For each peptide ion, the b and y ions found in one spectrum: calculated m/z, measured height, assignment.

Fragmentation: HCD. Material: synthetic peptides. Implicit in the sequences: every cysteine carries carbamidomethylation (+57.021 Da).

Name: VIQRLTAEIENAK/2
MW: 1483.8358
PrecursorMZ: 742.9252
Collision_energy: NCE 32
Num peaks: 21
147.113 486 y_1
213.160 102 b_2
218.150 501 y_2
332.193 363 y_3
456.269 172 b_8++
461.235 292 y_4
497.319 101 b_4
512.811 135 b_9++
574.320 230 y_5
577.332 164 b_10++
634.354 93 b_11++
669.872 112 b_12++
711.451 96 b_6
774.399 76 y_7
782.488 139 b_7
875.447 98 y_8
911.531 999 b_8
988.531 68 y_9
1024.615 529 b_9
1153.658 823 b_10
1338.738 260 b_12

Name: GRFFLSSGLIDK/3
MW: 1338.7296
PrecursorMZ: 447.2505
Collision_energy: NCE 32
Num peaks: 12
147.113 601 y_1
214.130 157 b_2
262.140 471 y_2
361.198 253 b_3
375.224 308 y_3
488.308 102 y_4
508.267 999 b_4
545.329 313 y_5
621.351 239 b_5
632.361 471 y_6
719.393 385 y_7
852.436 90 b_8

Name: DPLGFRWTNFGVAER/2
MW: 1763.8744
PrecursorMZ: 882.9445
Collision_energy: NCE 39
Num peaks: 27
175.119 259 y_1
213.087 68 b_2
304.162 20 y_2
326.171 23 b_3
375.199 39 y_3
383.193 30 b_4
474.267 14 y_4
487.248 4 b_8++
530.261 10 b_5
531.289 49 y_5
544.270 9 b_9++
617.804 4 b_10++
618.318 16 y_10++
646.315 8 b_11++
678.357 38 y_6
686.362 9 b_6
691.852 7 y_11++
720.363 24 y_12++
776.905 17 y_13++
792.400 50 y_7
825.431 999 y_14++
893.448 92 y_8
973.489 13 b_8
1079.527 128 y_9
1087.532 13 b_9
1291.622 20 b_11
1590.770 7 b_14

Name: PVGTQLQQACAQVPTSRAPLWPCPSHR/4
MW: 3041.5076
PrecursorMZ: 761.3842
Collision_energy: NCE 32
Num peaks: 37
175.119 123 y_1
197.128 37 b_2
248.635 11 y_4++
254.150 28 b_3
328.650 16 y_5++
355.198 28 b_4
377.177 157 y_6++
399.210 12 y_3
470.216 36 y_7++
483.256 122 b_5
496.263 224 y_4
554.616 13 y_14+++
596.340 120 b_6
656.293 62 y_5
688.854 11 y_11++
724.399 146 b_7
732.370 22 y_12++
753.346 412 y_6
782.894 32 y_13++
831.420 999 y_14++
852.457 77 b_8
880.954 127 y_15++
923.495 90 b_9
939.425 35 y_7
944.984 84 y_16++
947.484 30 b_18++
980.502 86 y_17++
982.492 18 y_26+++
1052.552 35 b_20++
1060.517 53 y_18++
1083.525 28 b_10
1096.036 31 y_19++
1149.562 24 y_9
1154.562 27 b_11
1220.599 15 y_10
1282.621 38 b_12
1381.689 21 b_13